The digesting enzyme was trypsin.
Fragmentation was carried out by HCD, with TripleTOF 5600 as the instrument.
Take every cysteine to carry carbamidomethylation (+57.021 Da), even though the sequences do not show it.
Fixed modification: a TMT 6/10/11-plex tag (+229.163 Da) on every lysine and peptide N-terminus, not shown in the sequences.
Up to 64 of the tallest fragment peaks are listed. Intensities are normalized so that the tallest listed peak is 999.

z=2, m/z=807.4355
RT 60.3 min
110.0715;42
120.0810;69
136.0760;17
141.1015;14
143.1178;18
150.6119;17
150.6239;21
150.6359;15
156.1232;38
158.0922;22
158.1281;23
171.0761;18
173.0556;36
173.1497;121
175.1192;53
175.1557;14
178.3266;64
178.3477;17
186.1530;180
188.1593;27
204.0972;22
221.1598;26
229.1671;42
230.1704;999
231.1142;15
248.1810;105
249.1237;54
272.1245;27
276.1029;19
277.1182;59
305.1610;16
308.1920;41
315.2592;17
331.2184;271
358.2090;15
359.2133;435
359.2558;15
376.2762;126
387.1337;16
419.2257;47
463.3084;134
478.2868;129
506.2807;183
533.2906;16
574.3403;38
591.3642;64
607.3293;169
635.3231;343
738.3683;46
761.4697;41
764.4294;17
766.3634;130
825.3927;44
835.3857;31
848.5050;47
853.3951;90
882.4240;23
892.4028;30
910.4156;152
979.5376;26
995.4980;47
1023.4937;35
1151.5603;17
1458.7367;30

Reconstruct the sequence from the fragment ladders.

Given a precursor m/z of 807.4355 and a charge of 2+, the neutral mass equals 1612.856 Da.

y ladder, read from the C-terminal end, beginning with water plus a proton (19.018):
y1 376.2762: +357.2584 = K(+229.16)
y2 463.3084: +87.0322 = S
y3 591.3642: +128.0558 = Q
y5 761.4697: +170.1055 = a gap (could be A + V, or G + L/I, in either order)
y6 848.5050: +87.0353 = S
y7 979.5376: +131.0326 = M
Last y -> MH+ (whole peptide): 634.33 = unidentified residues

b series, N-terminal end first, starting from the mass of a proton (1.007):
b1 359.2133: +358.2060 = E with the terminal +229.16
b2 506.2807: +147.0674 = F
b3 635.3231: +129.0424 = E
b4 766.3634: +131.0403 = M
b5 853.3951: +87.0317 = S
b6 910.4156: +57.0205 = G
b7 1023.4937: +113.0781 = L/I
b8 1151.5603: +128.0666 = Q
Last b -> MH+ - H2O (whole peptide): 444.29 = a gap (could be K(+229.16) + S, in either order)

For the matched peptide, EFEMSGLQSK, the calculated mass is 1612.854 Da. The masses do not tell L from I, so that choice is not read from the ladders.

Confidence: secure
Assignments:
120.08 immonium F
230.17 cleaved tag
249.12 int FE-CO
276.10 int MSG
277.12 int FE
331.22 a1
359.21 b1
376.28 y1
463.31 y2
478.29 a2
506.28 b2
574.34 y3-NH3
591.36 y3
607.33 a3
635.32 b3
738.37 a4
761.47 y5
766.36 b4
835.39 b5-H2O
848.51 y6
853.40 b5
882.42 a6
892.40 b6-H2O
910.42 b6
979.54 y7
1023.49 b7
1151.56 b8